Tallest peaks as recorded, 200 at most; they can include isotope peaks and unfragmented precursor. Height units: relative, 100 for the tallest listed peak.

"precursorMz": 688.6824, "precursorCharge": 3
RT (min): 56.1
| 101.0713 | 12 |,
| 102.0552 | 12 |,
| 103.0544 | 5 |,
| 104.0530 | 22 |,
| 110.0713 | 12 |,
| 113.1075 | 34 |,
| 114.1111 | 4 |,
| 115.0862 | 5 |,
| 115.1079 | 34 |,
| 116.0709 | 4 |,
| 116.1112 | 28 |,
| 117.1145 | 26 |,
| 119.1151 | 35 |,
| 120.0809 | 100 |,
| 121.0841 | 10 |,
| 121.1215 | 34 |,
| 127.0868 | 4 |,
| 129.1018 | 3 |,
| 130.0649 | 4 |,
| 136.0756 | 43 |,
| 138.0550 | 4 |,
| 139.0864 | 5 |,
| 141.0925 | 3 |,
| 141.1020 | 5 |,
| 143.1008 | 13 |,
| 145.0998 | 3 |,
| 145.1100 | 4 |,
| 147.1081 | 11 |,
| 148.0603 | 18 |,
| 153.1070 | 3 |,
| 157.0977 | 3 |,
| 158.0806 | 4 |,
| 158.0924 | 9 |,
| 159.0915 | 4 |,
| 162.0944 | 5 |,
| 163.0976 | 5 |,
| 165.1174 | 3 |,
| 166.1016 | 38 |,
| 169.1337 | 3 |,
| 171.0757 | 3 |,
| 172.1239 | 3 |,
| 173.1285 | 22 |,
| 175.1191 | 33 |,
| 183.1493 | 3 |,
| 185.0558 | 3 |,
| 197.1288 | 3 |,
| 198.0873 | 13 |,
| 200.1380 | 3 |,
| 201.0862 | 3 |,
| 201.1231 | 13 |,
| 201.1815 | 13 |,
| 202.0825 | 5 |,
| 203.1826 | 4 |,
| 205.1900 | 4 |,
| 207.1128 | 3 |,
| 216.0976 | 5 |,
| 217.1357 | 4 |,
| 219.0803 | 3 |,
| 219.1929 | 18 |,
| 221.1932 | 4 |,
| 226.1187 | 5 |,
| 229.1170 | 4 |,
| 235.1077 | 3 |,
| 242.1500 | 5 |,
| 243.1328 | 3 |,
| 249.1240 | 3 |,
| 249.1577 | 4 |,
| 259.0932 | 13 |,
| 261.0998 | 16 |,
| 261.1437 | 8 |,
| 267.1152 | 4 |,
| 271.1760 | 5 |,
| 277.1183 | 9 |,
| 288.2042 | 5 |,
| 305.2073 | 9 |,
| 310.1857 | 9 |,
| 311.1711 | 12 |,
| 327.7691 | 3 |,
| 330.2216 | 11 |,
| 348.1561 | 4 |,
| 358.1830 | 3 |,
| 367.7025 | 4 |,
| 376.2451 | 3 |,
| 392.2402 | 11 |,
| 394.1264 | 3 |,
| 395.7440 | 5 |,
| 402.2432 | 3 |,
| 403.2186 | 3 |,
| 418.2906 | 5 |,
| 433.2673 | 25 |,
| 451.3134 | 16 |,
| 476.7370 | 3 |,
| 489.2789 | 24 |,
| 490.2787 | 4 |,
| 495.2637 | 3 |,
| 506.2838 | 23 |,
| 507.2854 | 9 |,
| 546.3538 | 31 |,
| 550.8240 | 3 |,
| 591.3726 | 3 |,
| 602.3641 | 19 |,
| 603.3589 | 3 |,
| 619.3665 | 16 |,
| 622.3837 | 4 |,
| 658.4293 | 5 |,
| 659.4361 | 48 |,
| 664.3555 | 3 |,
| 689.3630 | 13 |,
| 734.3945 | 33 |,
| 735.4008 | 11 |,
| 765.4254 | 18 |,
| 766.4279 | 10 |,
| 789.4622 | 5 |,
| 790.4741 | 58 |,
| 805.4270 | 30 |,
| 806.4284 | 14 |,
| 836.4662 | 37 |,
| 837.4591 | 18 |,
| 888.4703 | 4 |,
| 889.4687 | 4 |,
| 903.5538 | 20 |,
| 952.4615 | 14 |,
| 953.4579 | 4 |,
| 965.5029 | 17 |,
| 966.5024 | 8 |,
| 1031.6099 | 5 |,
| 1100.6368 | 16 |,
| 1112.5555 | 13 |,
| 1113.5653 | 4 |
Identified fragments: 136.0756 Imm-Y | 836.4662 y7 | 119.1151 reporter ion | 113.1075 reporter ion | 121.1215 reporter ion | 115.1079 reporter ion | 734.3945 b4 | 175.1191 y1 | 805.4270 b5 | 116.1112 reporter ion | 117.1145 reporter ion | 489.2789 y4 | 506.2838 b2 | 104.0530 Imm-M | 602.3641 y5 | 765.4254 y6 | 965.5029 y8 | 619.3665 b3 | 952.4615 b6 | 806.4284 b5 isotope | 1112.5555 y9 | 102.0552 Imm-E | 392.2402 b1 | 735.4008 b4 isotope | 766.4279 y6 isotope | 507.2854 b2 isotope | 158.0924 y1-NH3 | 966.5024 y8 isotope | 271.1760 y2-NH3 | 288.2042 y2 | 490.2787 y4 isotope | 953.4579 b6 isotope | 1113.5653 y9 isotope | 888.4703 b6-CH4SO | 114.1111 reporter ion | 348.1561 FEA internal | 889.4687 b6-CH4SO isotope | 402.2432 y3 | 591.3726 a3
Top candidate: (itraq8)-SNIDAM(ox)FEAYISNLR 99%
Chemical formula: C83[13C]7H142N23[15N]O29S | Mass error: -2.3 ppm | Source protein: Keratin-like protein (C1KH73) | Position in protein: 101-115 | Taxon: Ctenopharyngodon idella

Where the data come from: The protease here was trypsin. MS instrument: Q Exactive.